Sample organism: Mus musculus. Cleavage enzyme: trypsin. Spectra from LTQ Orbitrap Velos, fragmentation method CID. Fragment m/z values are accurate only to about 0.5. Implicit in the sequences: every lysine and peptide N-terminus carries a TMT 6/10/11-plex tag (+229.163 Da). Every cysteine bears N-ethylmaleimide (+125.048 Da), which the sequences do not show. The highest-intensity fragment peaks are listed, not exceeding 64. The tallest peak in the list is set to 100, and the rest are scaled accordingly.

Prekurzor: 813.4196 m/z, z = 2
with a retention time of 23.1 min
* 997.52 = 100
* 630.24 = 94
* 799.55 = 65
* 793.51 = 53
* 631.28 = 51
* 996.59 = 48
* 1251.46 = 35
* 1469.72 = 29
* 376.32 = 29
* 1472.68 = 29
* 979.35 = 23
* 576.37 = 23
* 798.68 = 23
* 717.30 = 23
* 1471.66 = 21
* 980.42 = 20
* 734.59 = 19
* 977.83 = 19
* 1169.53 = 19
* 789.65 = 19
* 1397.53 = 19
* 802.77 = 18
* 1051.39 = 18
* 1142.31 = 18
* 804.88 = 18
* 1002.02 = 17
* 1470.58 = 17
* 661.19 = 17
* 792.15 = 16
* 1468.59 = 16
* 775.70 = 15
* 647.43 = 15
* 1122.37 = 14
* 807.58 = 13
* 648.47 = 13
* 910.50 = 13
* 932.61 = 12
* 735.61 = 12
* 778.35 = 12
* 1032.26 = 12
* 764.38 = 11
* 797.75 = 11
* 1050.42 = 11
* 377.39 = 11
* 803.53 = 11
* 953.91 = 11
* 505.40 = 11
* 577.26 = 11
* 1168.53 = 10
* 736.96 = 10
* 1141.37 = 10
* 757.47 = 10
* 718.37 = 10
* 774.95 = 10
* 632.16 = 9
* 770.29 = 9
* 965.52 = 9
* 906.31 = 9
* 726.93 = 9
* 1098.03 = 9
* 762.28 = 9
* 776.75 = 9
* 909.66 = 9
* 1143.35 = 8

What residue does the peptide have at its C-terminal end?
Lysine, K.

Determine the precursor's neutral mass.
A neutral mass of 1624.825 Da follows from (m/z − 1.00728) × 2.

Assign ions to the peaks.
y1 = 376.32, y2 = 505.40, y3 = 576.37, y4 = 647.43, y6 = 909.66, y7 = 996.59, y9 = 1168.53, b3 = 630.24, b4 = 717.30, b6 = 979.35, b7 = 1050.42, y3 M+1 = 577.26, b3 M+1 = 631.28, b4 M+1 = 718.37

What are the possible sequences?
CGDSVYAAEK
Reliability: near certain

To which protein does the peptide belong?
Cysteine and glycine-rich protein 2 (Csrp2, P97314), residues 122 to 131 (not unique: other genes encoding it, 1).

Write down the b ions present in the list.
b3, b4, b6 and b7.

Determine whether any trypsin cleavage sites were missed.
No, none.

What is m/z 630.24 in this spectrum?
The peak at m/z 630.24 is the ion b3, which here means the first 3 residues (CGD), charge 1+.